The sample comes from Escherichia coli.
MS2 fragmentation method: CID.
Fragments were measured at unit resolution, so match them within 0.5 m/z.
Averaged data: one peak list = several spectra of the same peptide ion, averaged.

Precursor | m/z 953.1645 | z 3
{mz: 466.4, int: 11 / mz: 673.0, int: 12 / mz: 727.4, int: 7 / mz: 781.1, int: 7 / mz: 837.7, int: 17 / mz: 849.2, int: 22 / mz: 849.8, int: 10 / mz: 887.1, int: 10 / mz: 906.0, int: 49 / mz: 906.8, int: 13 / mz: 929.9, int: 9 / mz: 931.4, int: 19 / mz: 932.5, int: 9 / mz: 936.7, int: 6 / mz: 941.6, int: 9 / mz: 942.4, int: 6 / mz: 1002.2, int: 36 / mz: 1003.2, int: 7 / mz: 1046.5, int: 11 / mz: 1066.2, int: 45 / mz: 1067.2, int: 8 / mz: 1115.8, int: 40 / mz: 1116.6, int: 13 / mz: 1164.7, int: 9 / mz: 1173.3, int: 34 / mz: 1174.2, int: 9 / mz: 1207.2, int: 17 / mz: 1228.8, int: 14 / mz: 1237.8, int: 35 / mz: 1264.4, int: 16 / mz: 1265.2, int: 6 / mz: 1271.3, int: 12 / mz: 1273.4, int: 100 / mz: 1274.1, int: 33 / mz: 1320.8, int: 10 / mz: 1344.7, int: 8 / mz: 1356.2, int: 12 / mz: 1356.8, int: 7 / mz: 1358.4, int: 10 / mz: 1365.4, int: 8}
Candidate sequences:
1. AAGIAEDVKISELSEGQIDTLRDEVAK: 0.99
Theoretical neutral mass: 2856.4716 Da
Matched intensity: 74%
From protein: Small ribosomal subunit protein uS13 (rpsM, P0A7S9)
Location: 36-62
Order not shown by the fragments: I10-E12, S14-E15, G16-Q17, T20-E24, V25-A26
Ion assignments: y8++ 466.4 | y12++ 673.0 | b8 727.4 | y14++ 781.1 | y15++ 837.7 | b17++ 849.8 | y24+++ 887.1 | y25+++ 906.0 | y26+++ 929.9 | y8 931.4 | y8 M+1 932.5 | y17-H2O++ 936.7 | y18++ 1002.2 | y9 1046.5 | y19++ 1066.2 | y20++ 1115.8 | y21++ 1173.3 | y22-H2O++ 1228.8 | y22++ 1237.8 | b24++ 1271.3 | y23++ 1273.4 | b25++ or y24-H2O++ 1320.8 | y12 1344.7 | b26++ 1356.2 | y25++ 1358.4